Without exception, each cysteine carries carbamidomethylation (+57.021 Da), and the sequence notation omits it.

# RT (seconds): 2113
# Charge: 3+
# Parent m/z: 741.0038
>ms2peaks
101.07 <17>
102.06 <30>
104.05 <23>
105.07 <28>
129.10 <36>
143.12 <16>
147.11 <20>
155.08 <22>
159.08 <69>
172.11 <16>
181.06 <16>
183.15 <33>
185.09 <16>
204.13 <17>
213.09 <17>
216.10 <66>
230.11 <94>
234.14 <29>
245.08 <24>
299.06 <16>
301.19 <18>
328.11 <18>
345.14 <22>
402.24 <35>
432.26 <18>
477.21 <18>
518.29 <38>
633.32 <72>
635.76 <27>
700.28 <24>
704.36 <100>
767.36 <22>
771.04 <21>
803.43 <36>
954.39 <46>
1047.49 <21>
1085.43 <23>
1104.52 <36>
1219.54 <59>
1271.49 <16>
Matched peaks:
y3: 432.26
y6: 803.43
y8: 1047.49
y9: 1104.52
y10: 1219.54
y13^2: 767.36
b2: 159.08
b3: 230.11
int(ETN): 345.14
imm E: 102.06
Peptide: TGAVETETNVDGEDEEIKER
Chance of being right: 0.90
Molecular formula: C89H145N25O41 | Precursor mass error: -6.0 ppm | Share of listed intensity explained: 32% | Species: Homo sapiens | Measured neutral mass: 2219.990 Da | Residues the ladder does not order: T1-G2, V4-E7, T8-V10, E13-D14, E15-I17, K18-R20

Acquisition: Material from Homo sapiens was analysed. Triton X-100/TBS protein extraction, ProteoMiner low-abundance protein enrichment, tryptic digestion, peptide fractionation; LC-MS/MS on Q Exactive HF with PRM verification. Sample details: material: kidney tissue; method: LC-MS/MS, Q Exactive HF. Fragmentation by HCD.